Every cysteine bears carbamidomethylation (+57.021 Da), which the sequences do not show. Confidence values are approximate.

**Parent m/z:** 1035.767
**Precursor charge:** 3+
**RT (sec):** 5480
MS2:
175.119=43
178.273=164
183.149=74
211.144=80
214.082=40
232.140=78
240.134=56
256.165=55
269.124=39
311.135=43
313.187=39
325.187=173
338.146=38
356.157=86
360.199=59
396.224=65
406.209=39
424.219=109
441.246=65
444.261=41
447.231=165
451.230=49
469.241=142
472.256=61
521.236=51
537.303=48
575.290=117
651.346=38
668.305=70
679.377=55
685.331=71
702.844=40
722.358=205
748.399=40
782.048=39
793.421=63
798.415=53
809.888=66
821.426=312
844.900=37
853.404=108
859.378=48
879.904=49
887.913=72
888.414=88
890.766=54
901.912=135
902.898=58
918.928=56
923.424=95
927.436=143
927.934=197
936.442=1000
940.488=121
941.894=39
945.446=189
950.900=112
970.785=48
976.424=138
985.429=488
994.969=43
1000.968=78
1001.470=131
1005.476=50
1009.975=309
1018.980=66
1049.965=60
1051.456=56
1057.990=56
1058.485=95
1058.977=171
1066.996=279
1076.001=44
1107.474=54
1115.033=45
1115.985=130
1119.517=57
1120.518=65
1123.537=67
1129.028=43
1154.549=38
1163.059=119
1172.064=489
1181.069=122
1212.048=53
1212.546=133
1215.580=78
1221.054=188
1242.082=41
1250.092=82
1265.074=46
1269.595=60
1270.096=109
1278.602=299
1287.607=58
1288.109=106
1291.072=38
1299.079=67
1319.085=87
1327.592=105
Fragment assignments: y(1) at 175.119 | y(2) at 232.140 | b(3) at 256.165 | b(4) at 313.187 | PLN internal at 325.187 | y(3) at 360.199 | y(4) at 447.231 | b(6)-H3PO4 at 469.241 | PLNF internal at 472.256 | y(5) at 575.290 | b(8)-H3PO4 at 679.377 | y(6) at 722.358 | b(9)-H3PO4 at 793.421 | y(14)-H3PO4++ at 809.888 | y(7) at 821.426 | y(15)-H3PO4++ at 853.404 | b(10)-H3PO4 at 940.488 | y(17)-H3PO4++ at 985.429 | y(9)-H3PO4 at 1005.476 | y(19)-H3PO4++ at 1115.985 | y(10)-H3PO4 at 1119.517 | y(10)-H3PO4 isotope at 1120.518 | y(21)-H3PO4++ at 1221.054
Interpretation: AAIGSS(ph)PLNFPS(ph)SSQRQNS(ph)DVFQSQGR (moderate, 70%); AAIGS(ph)SPLNFPS(ph)SSQRQNS(ph)DVFQSQGR (very weak, 15%); AAIGSS(ph)PLNFPSS(ph)SQRQNS(ph)DVFQSQGR (very weak, 5%)
Same sequence; the site is what is uncertain.
From protein: DNA replication licensing factor MCM4 (MCM4, P30665)

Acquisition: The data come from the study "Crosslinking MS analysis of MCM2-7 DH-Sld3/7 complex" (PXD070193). Sample source (organism): Saccharomyces cerevisiae. Crosslinking mass spectrometry was used to check the 3D organisation of the phosphorylated MCM2-7 double hexamer bound to Sld3-Sld7, especially the flexible Sld3/7 regions, in support of cryo-EM models. A single BS3-crosslinked preparation was digested and fractionated by size exclusion chromatography, and each fraction was analysed by LC-MS/MS, with some fractions injected twice. The sample: run type: fraction series; material: purified MCM2-7 double hexamer-Sld3/Sld7 protein complex; treatment: BS3 crosslinking; dose: 5 mM BS3; extract: tryptic peptides, size exclusion enriched crosslinked peptides; fraction: SEC fraction 10. Digest: trypsin. Spectra were acquired on Orbitrap Fusion Lumos.